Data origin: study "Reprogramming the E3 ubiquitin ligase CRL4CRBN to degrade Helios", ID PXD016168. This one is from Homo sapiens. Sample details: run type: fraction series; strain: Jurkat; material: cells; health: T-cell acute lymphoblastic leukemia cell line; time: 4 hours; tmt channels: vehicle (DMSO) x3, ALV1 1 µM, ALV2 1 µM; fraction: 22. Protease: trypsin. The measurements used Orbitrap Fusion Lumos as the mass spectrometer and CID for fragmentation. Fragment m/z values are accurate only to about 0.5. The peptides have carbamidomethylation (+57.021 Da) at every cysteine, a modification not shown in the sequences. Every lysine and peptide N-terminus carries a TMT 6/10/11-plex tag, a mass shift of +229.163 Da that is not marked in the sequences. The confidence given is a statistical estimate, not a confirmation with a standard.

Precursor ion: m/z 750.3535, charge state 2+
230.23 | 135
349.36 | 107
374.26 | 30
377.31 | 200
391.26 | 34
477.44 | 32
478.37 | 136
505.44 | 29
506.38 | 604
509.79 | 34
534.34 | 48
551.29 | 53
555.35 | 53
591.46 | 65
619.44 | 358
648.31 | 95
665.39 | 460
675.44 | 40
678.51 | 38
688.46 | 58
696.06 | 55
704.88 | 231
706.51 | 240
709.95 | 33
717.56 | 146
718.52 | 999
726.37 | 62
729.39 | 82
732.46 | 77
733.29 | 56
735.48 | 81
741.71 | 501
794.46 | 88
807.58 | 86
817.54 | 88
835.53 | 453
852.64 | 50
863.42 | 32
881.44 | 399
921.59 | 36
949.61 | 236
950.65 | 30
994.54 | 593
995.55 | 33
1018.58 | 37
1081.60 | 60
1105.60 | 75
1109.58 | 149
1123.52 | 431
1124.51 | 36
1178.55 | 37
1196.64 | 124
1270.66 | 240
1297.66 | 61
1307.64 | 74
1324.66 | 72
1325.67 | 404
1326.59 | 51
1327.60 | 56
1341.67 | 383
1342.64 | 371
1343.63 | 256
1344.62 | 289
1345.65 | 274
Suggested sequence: FELSENCSER
P(correct): 99%
PTMs: only the fixed ones
Precursor mass error: -0.0 ppm
What each peak is:
a1: 349.36
y3-NH3: 374.26
b1: 377.31
y3: 391.26
a2: 478.37
b2: 506.38
y4-NH3: 534.34
y4: 551.29
a3: 591.46
b3: 619.44
y5-NH3: 648.31
y5: 665.39
a4: 678.51
b4-H2O: 688.46
b4: 706.51
prec-H2O^2: 741.71
y6: 794.46
a5: 807.58
b5-H2O: 817.54
b5: 835.53
y7-H2O: 863.42
y7: 881.44
a6: 921.59
b6: 949.61
b6 iso1: 950.65
y8: 994.54
y8 iso1: 995.55
a7: 1081.60
y9-H2O: 1105.60
b7: 1109.58
y9: 1123.52
y9 iso1: 1124.51
b8-H2O: 1178.55
b8: 1196.64
a9: 1297.66
b9-H2O: 1307.64
b9: 1325.67
b9 iso1: 1326.59